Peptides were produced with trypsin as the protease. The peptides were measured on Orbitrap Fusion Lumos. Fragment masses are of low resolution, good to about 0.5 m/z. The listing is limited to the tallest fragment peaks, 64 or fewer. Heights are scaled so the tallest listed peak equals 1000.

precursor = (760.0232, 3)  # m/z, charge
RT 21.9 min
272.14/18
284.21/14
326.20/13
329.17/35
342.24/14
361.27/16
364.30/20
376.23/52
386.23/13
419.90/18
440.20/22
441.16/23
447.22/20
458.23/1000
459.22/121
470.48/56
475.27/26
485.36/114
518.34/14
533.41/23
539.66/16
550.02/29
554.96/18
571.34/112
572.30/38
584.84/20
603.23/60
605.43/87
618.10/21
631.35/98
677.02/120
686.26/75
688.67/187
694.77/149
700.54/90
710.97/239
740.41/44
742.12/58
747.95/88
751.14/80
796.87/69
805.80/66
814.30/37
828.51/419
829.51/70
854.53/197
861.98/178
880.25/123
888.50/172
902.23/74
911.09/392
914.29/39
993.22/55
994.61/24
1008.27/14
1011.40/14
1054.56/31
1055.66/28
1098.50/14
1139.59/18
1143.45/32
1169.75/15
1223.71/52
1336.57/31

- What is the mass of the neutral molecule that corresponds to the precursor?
  Multiplying (m/z − 1.00728) by 3 gives a neutral mass of 2277.048 Da.

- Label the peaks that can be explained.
  329.17 b1
386.23 b2
440.20 y4-H2O
441.16 y4-NH3
458.23 y4
459.22 y4 isotope
485.36 b3
571.34 y5
677.02 y12-H3PO4^2
686.26 y6
700.54 b5
747.95 b12-H3PO4^2
796.87 b12^2
814.30 y7
828.51 b6
829.51 b6 isotope
854.53 b13^2
861.98 b14-H3PO4^2
888.50 y15-H2O^2
911.09 b14^2
1054.56 b8
1336.57 b10

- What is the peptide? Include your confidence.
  {"(tmt)-VGVSQQPEDS(ph)QQDLPGER": "99%"}

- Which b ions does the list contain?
  b1, b2, b3, b5, b6, b8, b10, b12, b13 and b14.